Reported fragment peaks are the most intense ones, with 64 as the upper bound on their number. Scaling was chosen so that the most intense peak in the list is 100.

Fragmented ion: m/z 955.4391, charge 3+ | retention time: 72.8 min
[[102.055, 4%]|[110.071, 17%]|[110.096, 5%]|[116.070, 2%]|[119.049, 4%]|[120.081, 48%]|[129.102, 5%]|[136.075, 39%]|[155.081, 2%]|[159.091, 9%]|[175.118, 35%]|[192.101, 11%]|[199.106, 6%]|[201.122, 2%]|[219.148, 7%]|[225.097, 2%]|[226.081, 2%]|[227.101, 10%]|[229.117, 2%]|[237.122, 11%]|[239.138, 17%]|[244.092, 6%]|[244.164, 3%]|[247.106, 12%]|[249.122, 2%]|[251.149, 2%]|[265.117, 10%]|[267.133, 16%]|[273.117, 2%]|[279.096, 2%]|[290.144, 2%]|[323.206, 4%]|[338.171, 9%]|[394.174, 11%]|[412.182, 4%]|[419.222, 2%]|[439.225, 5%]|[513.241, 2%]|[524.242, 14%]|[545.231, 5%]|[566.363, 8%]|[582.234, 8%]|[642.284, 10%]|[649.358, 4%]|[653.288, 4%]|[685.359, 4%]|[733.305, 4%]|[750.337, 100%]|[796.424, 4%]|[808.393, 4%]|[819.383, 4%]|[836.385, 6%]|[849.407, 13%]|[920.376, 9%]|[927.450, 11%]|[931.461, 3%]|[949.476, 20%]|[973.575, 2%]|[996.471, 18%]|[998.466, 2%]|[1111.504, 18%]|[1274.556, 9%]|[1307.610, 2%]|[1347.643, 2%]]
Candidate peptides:
  YTFVTSHLPPGFNEYDFVPESFDR, high
Monoisotopic mass: 2863.3130 Da | Precursor mass error: -6.1 ppm | Share of listed intensity explained: 75% | Cleavages seen: 13 of 23 | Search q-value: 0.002 | Measured neutral mass: 2863.295 Da | Specificity: one end was not made by the enzyme | Residues the ladder does not order: Y1-T2, V4-H7, P9-E14, S21-F22
Ion assignments:
mz,ion
102.055,imm(E)
110.071,imm(H)
120.081,imm(F)
136.075,imm(Y)
155.081,internal-PG
175.118,y1
199.106,internal-PE-CO
201.122,internal-VT
225.097,internal-SH
226.081,internal-NE-H2O
227.101,internal-PE
237.122,a2
244.092,internal-NE
247.106,b2-H2O
249.122,internal-TF
251.149,internal-HL
265.117,b2
273.117,y2-NH3
279.096,internal-YD
290.144,y2
394.174,b3-H2O
412.182,b3
439.225,internal-TSHL
513.241,internal-PPGFN
524.242,y4
545.231,internal-PGFNE
642.284,internal-PPGFNE
653.288,y5
733.305,y6-NH3
750.337,y6
808.393,a7
836.385,b7
849.407,y7
931.461,b8-H2O
949.476,b8
996.471,y8
1111.504,y9
1274.556,y10

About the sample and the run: Protease: trypsin. The measurements used Q Exactive as the mass spectrometer and HCD for fragmentation.